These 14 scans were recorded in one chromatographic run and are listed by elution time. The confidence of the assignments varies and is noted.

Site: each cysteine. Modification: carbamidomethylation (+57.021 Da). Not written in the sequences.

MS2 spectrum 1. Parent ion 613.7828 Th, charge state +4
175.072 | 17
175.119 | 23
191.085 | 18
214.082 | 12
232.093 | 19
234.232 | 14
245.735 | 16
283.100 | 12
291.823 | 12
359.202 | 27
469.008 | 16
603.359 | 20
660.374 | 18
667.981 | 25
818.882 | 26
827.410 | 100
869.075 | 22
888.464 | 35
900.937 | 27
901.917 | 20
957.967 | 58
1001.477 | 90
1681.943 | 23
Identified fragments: b2 = 175.07, b3-H2O = 214.08, b3 = 232.09, y8++ = 359.20, y6 = 603.36, y7 = 660.37, y23+++ = 667.98, y19-NH3++ = 818.88, y19++ = 827.41, y11 = 888.46, y20++ = 900.94, y22++ = 957.97, y23++ = 1001.48
Call: SSGSMSGGFGSSRGFSSGGGGGGGSVRK selected as M+1
Assignment confidence: 90%
Source protein: Keratin, type II cytoskeletal cochleal (LOC106572750, A0A1S3MHY1)
Measured neutral mass: 2451.102 Da (M+1 peak)

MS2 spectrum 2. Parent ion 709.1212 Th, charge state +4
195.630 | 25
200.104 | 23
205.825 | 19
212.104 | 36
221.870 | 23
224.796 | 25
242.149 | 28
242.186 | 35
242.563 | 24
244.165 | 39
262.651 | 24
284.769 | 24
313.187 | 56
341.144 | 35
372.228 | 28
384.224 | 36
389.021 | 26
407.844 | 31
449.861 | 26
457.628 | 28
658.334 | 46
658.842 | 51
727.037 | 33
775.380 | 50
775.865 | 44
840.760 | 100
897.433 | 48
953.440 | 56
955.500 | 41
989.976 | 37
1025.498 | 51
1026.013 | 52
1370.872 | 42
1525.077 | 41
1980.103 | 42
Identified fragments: y2-H2O = 242.19, b3 = 313.19, b4 = 384.22, y13++ = 775.87, y23+++ = 840.76, y7 = 953.44, y17++ = 989.98, y18++ = 1025.50
Call: ALQASALKAWGGKPEN[Deamidated]GKACQEEFIK selected as M+1
Assignment confidence: 40%
Other possibilities: ALQASALKAWGGKPENGKACQEEFIK selected as M+2, 20%
The extra dalton could be deamidation or an isotope peak.
Measured neutral mass: 2832.456 Da (M+1 peak)

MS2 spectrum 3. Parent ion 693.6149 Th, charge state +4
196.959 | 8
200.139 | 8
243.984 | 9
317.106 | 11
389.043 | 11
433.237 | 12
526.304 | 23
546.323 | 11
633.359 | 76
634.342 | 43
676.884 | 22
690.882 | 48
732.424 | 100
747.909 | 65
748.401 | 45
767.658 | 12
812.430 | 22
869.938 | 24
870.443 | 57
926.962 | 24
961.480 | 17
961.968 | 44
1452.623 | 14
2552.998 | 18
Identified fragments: y2-H2O = 200.14, y4 = 433.24, b9++ = 526.30, y5 = 546.32, y6 = 633.36, b11++ = 634.34, b12++ = 690.88, y7 = 732.42, b13++ = 747.91, b14++ = 812.43, b15++ = 869.94, b15++ iso1 = 870.44, b16++ = 926.96, b17-H2O++ = 961.48, b17-NH3++ = 961.97
Call: TRPNRLVVDESLNEDNSVVSLSQAK selected as M+1
Assignment confidence: 90%
Measured neutral mass: 2770.430 Da (M+1 peak)

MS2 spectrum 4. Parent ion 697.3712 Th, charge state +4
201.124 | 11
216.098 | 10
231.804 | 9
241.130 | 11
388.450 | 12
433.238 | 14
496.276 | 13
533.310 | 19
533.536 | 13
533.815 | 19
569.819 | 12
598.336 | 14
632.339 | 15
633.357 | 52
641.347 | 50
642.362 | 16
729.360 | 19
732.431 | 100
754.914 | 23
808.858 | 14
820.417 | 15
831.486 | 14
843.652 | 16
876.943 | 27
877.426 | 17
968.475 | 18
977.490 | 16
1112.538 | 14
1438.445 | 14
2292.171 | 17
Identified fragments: y2-NH3 = 201.12, internal SQ = 216.10, b2-NH3 = 241.13, y4 = 433.24, b9++ = 533.31, b9++ iso1 = 533.82, b11-H2O++ = 632.34, y6 = 633.36, b11++ = 641.35, y7 = 732.43, b13++ = 754.91, y8 = 831.49, b15++ = 876.94, b17-H2O++ = 968.48, b17++ = 977.49
Call: TRPNRLIVDESINEDNSVVSLSQAK selected as M+2
Assignment confidence: 90%
Measured neutral mass: 2785.456 Da (M+2 peak)

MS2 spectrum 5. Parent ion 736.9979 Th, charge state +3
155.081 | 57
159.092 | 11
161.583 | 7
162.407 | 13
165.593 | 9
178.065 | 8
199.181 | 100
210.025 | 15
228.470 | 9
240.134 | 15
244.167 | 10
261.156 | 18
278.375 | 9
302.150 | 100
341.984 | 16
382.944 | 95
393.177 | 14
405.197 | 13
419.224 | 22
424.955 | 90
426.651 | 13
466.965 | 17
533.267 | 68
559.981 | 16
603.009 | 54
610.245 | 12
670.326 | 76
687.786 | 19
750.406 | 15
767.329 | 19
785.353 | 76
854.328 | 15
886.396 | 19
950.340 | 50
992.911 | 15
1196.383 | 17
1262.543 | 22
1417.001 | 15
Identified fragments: a2 = 199.18, y3 = 261.16, internal PGF = 302.15, y8++ = 393.18, y5 = 419.22, y6 = 533.27, y7 = 670.33, y8-H2O = 767.33, y8 = 785.35, y9 = 886.40, y13 = 1262.54
Call: IIPGFMCQGGDFTN[Deamidated]HNGTGGK
Assignment confidence: 90%
Measured neutral mass: 2207.972 Da

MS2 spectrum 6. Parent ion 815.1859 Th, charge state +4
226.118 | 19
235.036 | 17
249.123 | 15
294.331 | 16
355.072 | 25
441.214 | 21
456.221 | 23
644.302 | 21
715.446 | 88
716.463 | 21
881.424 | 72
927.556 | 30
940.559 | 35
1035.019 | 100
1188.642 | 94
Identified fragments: internal PGA = 226.12, internal FT = 249.12, b7 = 715.45, b10 = 940.56, y19++ = 1035.02, y11 = 1188.64
Call: KGVLFAVPGAFTPGCSKTHLPGFVEQAAELK selected as M+1
Assignment confidence: 60%
Measured neutral mass: 3256.714 Da (M+1 peak)

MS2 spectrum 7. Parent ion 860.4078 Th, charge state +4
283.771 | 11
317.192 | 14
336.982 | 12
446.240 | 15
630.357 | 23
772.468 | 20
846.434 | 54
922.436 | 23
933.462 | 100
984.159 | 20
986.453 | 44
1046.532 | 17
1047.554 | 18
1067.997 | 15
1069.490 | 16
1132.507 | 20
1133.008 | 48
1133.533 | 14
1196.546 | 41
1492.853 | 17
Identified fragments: y3 = 317.19, y4 = 446.24, y6 = 630.36, b7 = 846.43, y9 = 933.46, b17++ = 986.45, y10 = 1046.53, b18++ = 1068.00, b19++ = 1132.51, b19++ iso1 = 1133.01, b20++ = 1196.55
Call: KARVDEFPLCGHMVSDEYEQLSSEALEAAR selected as M+1
Assignment confidence: 90%
Source protein: 60S ribosomal protein L10 (RL10, C0H7L1)
Measured neutral mass: 3437.602 Da (M+1 peak)

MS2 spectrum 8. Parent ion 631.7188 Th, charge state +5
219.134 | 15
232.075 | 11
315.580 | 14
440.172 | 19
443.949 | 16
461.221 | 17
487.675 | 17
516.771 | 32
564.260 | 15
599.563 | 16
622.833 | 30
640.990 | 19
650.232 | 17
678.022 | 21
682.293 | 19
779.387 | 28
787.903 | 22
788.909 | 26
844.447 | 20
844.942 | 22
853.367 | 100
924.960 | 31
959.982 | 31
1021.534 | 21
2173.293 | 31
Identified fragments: b2 = 232.08, b4 = 440.17, y9++ = 516.77, y18+++ = 678.02, b6 = 682.29, y14-NH3++ = 779.39, y14++ = 787.90, y15++ = 844.45, y15++ iso1 = 844.94, b8 = 853.37, y17++ = 959.98
Call: CAHALENGLGVIACIGEKLDEREAGITEK selected as M+1
Assignment confidence: 90%
Measured neutral mass: 3153.558 Da (M+1 peak)

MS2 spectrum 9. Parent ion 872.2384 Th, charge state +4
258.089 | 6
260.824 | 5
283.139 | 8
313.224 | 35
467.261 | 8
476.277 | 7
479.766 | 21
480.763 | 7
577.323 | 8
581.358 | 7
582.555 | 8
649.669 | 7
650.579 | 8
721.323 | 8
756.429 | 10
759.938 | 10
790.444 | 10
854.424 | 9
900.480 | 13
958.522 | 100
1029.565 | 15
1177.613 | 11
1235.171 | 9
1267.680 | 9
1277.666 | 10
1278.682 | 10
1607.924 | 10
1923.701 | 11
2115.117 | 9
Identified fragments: internal LKA = 313.22, y4 = 476.28, y9++ = 479.77, y5 = 577.32, y7 = 790.44, y9 = 958.52, y10 = 1029.57, y12 = 1277.67, b17 = 1607.92
Call: IGGIGTVPVGRVETGTLKAGMIVTFAPANVTTEVK selected as M+2
Assignment confidence: 60%
Measured neutral mass: 3484.924 Da (M+2 peak)

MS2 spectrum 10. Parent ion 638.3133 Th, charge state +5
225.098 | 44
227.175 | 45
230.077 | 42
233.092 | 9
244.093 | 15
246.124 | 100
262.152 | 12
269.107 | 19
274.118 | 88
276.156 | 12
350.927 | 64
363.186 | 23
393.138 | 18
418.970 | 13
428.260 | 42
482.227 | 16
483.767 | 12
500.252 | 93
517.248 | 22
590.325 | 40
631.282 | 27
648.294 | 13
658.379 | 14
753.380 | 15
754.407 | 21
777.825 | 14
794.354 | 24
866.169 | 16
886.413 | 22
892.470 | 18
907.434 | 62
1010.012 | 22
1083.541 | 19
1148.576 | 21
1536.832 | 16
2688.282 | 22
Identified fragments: b2 = 227.18, y2 = 276.16, y3 = 363.19, internal YDN = 393.14, y4-H2O = 482.23, y4 = 500.25, y5 = 631.28, y6 = 794.35, y7 = 907.43, y17++ = 1010.01, y18++ = 1083.54
Call: LISWYDNEFGYSHRVADLLLYMHSKE selected as M+1
Assignment confidence: 90%
Measured neutral mass: 3186.530 Da (M+1 peak)

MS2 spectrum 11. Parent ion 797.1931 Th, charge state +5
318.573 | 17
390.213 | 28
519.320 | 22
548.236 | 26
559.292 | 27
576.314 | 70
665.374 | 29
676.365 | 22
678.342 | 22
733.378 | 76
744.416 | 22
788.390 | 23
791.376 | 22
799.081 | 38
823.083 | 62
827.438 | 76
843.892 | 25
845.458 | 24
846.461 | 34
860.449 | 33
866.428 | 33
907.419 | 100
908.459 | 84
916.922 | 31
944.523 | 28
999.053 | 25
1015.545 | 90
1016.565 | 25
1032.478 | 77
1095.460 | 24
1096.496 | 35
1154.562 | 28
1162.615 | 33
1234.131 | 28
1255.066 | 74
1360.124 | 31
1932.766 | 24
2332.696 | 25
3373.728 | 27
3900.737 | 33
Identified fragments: y3 = 390.21, b5-NH3 = 559.29, b5 = 576.31, y5 = 665.37, b7 = 744.42, b8-H2O = 827.44, b8 = 845.46, b8 iso1 = 846.46, b9 = 944.52, b10 = 1015.55, b11 = 1162.62, y22++ = 1255.07, y24++ = 1360.12
Call: KIGYNPATVAFVPISGWHGDNMLEASANMGWFKGWK selected as M+2
Assignment confidence: 90%
Measured neutral mass: 3980.929 Da (M+2 peak)

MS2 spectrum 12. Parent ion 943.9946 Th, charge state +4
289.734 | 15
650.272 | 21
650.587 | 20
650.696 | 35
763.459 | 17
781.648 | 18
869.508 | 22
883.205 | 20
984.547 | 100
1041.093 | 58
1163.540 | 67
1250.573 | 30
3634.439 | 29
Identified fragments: b15++ = 869.51, b17++ = 984.55, b18++ = 1041.09, y9 = 1163.54, y10 = 1250.57
Call: RLIVDVIRFQPGETLTEILEGAASPEQDVEYQR selected as M+1
Assignment confidence: 60%
Measured neutral mass: 3771.949 Da (M+1 peak)

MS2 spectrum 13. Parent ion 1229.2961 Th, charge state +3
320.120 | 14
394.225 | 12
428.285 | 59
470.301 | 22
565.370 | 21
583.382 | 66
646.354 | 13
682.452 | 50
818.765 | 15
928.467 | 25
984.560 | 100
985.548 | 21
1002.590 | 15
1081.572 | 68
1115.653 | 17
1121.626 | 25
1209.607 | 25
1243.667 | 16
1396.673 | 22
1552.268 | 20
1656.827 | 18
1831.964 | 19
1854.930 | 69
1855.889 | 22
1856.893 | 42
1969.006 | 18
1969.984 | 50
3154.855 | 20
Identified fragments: y4 = 428.29, b4 = 470.30, b5-H2O = 565.37, b5 = 583.38, y6 = 646.35, b6 = 682.45, y9 = 984.56, y10 = 1121.63, y12 = 1396.67, y27++ = 1552.27, y14 = 1656.83, b16 = 1831.96, y16 = 1854.93, y17 = 1969.98
Call: LLDKLVGDFLEVTCIN[Deamidated]PTFICDHPQIMSPLAK
Assignment confidence: 60%
Measured neutral mass: 3684.866 Da

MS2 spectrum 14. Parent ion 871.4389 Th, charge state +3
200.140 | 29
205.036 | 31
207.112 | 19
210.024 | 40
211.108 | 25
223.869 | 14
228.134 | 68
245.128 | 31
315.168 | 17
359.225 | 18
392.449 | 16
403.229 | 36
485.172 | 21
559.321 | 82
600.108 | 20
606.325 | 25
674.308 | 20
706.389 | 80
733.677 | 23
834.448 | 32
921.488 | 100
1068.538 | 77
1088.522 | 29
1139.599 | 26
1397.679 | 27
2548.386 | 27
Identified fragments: a2 = 200.14, b2-NH3 = 211.11, b2 = 228.13, internal PF = 245.13, b3 = 315.17, y3 = 403.23, y5 = 559.32, y6 = 706.39, y7 = 834.45, y8 = 921.49, y9 = 1068.54, y10 = 1139.60, y12 = 1397.68
Call: NLSPFVSNELLEEAFSQFGVVER selected as M+1
Assignment confidence: 90%
Measured neutral mass: 2611.295 Da (M+1 peak)

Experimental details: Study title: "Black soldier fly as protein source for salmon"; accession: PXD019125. Species of origin: Salmo salar. Skin mucus soluble protein (20 µg in PBS, pH 8 with ammonium bicarbonate) digested with trypsin overnight; nanoLC (Ultimate 3000) coupled to Q Exactive LC-MS/MS; MaxQuant label-free (MaxLFQ) quantification against salmon proteome. Sample details: material: skin mucus; time: 7 weeks of feeding. The peptides result from digestion with trypsin. Fragment spectra were generated by HCD and measured on Q Exactive.